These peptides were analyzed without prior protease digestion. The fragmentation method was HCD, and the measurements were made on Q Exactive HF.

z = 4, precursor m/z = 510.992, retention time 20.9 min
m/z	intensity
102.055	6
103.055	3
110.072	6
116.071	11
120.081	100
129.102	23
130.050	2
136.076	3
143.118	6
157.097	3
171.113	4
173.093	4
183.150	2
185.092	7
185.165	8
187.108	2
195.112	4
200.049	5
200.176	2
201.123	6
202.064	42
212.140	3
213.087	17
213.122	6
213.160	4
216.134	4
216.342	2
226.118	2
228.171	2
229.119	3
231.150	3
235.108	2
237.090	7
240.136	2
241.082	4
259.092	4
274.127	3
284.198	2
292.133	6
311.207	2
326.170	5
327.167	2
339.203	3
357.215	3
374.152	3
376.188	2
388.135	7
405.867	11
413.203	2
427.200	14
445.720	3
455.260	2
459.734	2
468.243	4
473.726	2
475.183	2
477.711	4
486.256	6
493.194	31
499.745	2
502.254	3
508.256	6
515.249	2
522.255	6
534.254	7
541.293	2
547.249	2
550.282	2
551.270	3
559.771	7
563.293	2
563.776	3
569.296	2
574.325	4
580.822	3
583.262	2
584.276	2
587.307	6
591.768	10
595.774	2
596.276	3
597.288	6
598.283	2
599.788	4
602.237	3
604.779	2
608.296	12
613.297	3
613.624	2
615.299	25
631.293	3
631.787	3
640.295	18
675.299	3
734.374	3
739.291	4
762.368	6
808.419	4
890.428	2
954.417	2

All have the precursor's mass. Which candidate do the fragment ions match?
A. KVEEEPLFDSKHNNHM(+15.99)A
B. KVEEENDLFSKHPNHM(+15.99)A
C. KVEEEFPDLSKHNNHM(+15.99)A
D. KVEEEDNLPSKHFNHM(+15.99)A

The answer is C.

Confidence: confident
Annotation: 237.090 y2, 374.152 y3, 602.237 y5, 739.291 y6, 954.417 y8, 477.711 y8²⁺, 534.254 y9²⁺, 591.768 y10²⁺, 640.295 y11²⁺, 427.200 y11³⁺, 228.171 b2, 357.215 b3, 486.256 b4, 615.299 b5, 762.368 b6, 173.093 y2-CH4SO, 675.299 y6-CH4SO, 890.428 y8-CH4SO, 502.254 y9-CH4SO²⁺, 559.771 y10-CH4SO²⁺, 583.262 y10-NH3²⁺, 608.296 y11-CH4SO²⁺, 631.293 y11-H2O²⁺, 631.787 y11-NH3²⁺, 339.203 b3-H2O, 468.243 b4-H2O, 597.288 b5-H2O, 200.176 a2, 587.307 a5, 734.374 a6, 326.170 internal PDL, 388.135 internal EEE, 413.203 internal PDLS, 102.055 E immonium, 110.072 H immonium, 120.081 F immonium